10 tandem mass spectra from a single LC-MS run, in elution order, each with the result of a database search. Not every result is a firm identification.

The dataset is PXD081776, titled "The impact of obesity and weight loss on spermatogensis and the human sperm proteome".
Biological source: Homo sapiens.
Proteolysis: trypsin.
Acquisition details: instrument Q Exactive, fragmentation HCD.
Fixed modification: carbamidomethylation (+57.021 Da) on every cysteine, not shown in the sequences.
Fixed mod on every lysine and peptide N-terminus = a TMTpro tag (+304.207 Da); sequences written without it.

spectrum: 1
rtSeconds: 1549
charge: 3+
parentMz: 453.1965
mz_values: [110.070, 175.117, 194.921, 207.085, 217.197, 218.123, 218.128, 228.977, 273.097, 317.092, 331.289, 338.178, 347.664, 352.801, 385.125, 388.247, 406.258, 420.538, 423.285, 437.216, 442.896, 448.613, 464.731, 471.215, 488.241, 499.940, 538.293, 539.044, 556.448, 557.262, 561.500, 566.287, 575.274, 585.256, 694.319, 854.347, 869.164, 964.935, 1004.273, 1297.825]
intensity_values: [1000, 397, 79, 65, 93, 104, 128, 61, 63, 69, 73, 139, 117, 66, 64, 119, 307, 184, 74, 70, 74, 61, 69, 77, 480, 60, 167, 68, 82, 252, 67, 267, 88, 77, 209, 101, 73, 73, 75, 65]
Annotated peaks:
110.07 imm. H
488.24 y4
175.12 y1
406.26 b1
566.29 b2
557.26 y5-H3PO4
694.32 y6-H3PO4
420.54 parent-H3PO4 3+
538.29 a2
347.66 y6-H3PO4 2+
854.35 y7-H3PO4
471.22 y4-NH3
Matches:
1) TCHS[Phospho]PSER (confidence 0.85)
Mods: phosphorylation on S4
Elemental formula: C45[13C]7H86N15[15N]2O21PS
Error: -10.4 ppm
Protein: Spermatogenesis-associated protein 31H1 (SPATA31H1, Q68DN1)

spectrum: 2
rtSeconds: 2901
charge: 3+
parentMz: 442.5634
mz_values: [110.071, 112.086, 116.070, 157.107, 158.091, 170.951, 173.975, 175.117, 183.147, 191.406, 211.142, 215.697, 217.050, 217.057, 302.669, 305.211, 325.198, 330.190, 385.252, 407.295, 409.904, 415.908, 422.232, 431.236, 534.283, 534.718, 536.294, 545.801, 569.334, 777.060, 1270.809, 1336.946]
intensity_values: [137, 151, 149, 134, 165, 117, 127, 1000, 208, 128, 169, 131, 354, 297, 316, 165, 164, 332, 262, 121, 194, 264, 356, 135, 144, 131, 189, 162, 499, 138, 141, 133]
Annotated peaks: -
Matches: not identified

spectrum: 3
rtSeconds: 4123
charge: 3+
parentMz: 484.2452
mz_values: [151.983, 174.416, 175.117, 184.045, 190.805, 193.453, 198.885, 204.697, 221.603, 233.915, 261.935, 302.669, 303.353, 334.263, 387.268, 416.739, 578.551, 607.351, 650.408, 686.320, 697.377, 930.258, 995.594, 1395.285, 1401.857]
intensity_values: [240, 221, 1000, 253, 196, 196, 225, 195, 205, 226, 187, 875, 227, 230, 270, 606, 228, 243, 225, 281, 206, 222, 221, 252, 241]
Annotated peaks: -
Matches: unidentified

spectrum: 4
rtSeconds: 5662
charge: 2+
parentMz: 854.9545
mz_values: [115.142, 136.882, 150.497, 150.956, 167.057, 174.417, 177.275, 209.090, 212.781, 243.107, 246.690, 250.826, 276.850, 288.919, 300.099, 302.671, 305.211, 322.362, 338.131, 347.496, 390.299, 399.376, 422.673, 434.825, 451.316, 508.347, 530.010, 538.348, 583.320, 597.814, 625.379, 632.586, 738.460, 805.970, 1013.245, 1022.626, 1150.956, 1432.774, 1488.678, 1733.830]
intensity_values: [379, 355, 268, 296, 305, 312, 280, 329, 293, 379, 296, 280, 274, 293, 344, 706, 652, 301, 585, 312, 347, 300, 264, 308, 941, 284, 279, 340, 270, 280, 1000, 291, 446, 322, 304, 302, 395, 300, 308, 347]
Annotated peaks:
625.38 y3
451.32 y1
738.46 y4
538.35 y2
Matches:
1) SFGGGM[Oxidation]NLSSK (confidence 0.70)

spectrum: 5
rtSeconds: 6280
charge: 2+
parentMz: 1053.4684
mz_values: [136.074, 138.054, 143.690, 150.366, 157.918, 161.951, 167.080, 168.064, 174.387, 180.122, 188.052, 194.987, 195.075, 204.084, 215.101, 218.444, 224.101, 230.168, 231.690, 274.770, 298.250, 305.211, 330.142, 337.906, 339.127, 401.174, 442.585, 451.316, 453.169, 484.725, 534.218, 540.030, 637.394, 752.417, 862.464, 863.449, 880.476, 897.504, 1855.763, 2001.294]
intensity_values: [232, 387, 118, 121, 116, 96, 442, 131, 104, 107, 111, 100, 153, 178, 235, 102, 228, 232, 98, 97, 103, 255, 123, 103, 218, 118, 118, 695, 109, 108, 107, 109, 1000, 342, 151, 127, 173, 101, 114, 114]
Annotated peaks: -
Matches: none found

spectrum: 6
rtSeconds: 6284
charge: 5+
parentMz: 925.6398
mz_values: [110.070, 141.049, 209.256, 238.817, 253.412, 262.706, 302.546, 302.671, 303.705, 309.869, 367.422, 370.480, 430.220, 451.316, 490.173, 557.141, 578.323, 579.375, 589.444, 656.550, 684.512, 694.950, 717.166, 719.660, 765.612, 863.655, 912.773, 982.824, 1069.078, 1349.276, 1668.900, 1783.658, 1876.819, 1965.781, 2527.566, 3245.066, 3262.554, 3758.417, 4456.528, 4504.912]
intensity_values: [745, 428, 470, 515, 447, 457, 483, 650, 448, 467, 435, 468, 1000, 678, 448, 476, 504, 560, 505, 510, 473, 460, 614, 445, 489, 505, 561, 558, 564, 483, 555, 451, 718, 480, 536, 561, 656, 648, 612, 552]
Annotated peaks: -
Matches: none found

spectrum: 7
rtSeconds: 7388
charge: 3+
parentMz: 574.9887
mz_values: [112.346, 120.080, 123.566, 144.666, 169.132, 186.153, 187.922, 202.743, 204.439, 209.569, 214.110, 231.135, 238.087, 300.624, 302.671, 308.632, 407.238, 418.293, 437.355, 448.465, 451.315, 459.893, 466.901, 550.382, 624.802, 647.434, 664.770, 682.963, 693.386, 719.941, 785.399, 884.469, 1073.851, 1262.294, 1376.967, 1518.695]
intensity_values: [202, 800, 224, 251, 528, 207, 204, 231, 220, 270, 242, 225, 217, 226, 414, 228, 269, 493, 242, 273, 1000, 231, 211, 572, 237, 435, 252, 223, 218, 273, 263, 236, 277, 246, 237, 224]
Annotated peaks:
451.32 y1
120.08 imm. F
550.38 y2
418.29 b1
647.43 y3
Matches:
1) IVGS[Phospho]TSFPVK (confidence 0.30)
2) IVGST[Phospho]SFPVK (confidence 0.15)
3) IVGSTS[Phospho]FPVK (confidence 0.10)

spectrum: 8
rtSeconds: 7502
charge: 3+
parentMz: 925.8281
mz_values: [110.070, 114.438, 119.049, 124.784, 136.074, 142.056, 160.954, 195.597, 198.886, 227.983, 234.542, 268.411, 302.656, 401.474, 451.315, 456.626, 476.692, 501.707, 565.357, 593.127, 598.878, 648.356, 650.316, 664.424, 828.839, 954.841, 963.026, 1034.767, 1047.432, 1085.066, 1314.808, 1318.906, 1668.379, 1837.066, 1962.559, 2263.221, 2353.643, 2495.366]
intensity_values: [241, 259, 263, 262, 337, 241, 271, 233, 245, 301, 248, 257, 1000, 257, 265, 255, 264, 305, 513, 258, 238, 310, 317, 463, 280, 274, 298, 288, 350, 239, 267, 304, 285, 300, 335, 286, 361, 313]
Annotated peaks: -
Matches: not identified

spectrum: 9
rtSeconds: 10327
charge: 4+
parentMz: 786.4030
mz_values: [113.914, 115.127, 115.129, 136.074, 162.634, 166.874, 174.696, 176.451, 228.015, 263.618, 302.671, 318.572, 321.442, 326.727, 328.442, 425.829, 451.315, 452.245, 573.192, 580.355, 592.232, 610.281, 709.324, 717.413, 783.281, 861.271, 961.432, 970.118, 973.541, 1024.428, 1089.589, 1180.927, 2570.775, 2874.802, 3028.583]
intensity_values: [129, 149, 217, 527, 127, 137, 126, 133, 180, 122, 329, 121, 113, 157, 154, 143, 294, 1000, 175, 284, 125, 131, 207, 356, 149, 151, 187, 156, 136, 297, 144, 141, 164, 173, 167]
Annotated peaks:
452.25 b1
136.07 imm. Y
717.41 y3
1024.43 b6
451.32 y1
580.36 y2
709.32 b3
573.19 int(PCAED)
1089.59 y6
Matches:
1) M[Oxidation]PCAEDYLSVVLNQLCVLHEK (confidence 0.90)
Mods: oxidation on M1
Elemental formula: C125[13C]14H226N30[15N]4O41S3
Error: -10.5 ppm
Protein: Albumin (ALB, P02768)

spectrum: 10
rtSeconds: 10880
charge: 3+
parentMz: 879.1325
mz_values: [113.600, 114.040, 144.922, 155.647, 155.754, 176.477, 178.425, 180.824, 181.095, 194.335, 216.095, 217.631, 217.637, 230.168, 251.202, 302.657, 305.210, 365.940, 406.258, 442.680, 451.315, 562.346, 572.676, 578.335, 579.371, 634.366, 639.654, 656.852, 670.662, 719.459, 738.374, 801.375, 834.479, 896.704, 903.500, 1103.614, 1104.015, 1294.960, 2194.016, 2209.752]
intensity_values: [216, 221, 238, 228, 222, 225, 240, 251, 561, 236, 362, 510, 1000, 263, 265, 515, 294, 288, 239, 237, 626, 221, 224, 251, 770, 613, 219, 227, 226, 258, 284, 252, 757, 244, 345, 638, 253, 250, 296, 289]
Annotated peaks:
579.37 y2
834.48 b5
1103.61 b8-H3PO4
451.32 y1
634.37 b3
903.50 b6-H2O
406.26 a1
562.35 y2-NH3
Matches:
1) ELSLSSVT[Phospho]PTLSQLTDQK (confidence 0.25)
2) ELSLSSVTPTLSQLT[Phospho]DQK (confidence 0.25)
3) ELSLSS[Phospho]VTPTLSQLTDQK (confidence 0.10)